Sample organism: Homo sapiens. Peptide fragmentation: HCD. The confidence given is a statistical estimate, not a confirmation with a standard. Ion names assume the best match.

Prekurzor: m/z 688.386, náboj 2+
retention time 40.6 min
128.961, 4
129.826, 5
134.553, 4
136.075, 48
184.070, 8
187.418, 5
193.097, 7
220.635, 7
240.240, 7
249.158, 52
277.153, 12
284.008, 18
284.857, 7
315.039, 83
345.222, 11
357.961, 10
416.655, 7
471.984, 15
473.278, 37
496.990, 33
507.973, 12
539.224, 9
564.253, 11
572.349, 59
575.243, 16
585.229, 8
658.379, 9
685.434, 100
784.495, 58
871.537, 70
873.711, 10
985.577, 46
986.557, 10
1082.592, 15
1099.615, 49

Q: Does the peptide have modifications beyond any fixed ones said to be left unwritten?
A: None to report.

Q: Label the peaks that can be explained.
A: 345.222 -> y3 +AVR | 473.278 -> y4 +Q | 572.349 -> y5 +V | 685.434 -> y6 +I | 784.495 -> y7 +V | 871.537 -> y8 +S | 985.577 -> y9 +N | 1099.615 -> y10 +N | 277.153 -> b2 +LY | 1082.592 -> y10-NH3 | 575.243 -> b5-NH3 | 249.158 -> a2 | 136.075 -> Y immonium

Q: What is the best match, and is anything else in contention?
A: LYNNSVIVQAVR - firm

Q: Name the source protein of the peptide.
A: Vacuolar protein sorting-associated protein 41 homolog (VPS41, P49754), residues 487 to 498.